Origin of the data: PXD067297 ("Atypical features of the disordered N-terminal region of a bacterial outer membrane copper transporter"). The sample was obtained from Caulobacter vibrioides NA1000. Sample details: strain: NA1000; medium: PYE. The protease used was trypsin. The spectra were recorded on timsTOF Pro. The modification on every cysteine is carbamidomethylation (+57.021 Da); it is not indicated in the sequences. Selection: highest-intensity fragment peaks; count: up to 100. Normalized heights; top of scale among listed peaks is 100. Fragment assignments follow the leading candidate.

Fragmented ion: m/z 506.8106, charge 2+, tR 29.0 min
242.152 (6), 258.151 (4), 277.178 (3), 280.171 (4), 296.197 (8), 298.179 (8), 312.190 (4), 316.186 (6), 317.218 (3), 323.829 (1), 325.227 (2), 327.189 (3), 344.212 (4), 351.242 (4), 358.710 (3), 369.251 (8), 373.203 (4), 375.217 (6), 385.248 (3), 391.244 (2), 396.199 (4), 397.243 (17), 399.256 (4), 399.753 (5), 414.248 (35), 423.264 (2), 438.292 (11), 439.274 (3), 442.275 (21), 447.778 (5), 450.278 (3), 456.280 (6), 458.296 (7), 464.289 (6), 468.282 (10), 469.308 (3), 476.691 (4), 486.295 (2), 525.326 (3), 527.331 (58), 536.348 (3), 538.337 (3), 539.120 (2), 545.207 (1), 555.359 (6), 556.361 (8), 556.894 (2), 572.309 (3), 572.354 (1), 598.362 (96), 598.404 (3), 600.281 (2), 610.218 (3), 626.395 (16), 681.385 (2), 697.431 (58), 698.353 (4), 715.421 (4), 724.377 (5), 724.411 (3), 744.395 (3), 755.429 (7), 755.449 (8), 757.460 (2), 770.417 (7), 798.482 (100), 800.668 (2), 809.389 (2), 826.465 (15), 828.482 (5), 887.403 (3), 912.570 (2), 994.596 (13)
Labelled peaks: 798.482: y8, 598.362: y6, 697.431: y7, 527.331: y5, 414.248: y4, 397.243: b4-H2O, 468.282: b5-H2O, 298.179: b3-H2O, 458.296: a5, 456.280: y9++, 316.186: b3, 399.753: y8++, 447.778: y9-NH3++, 486.295: b5
Candidate: TLTVALAPAR
Conf.: 99%
PTMs: none
Precursor error: -1.0 ppm
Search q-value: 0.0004
From protein: TonB-dependent outer membrane receptor (CCNA_02792, A0A0H3CBJ1)
Measured neutral mass: 1011.607 Da
Residues whose order the peaks leave open: A7-R10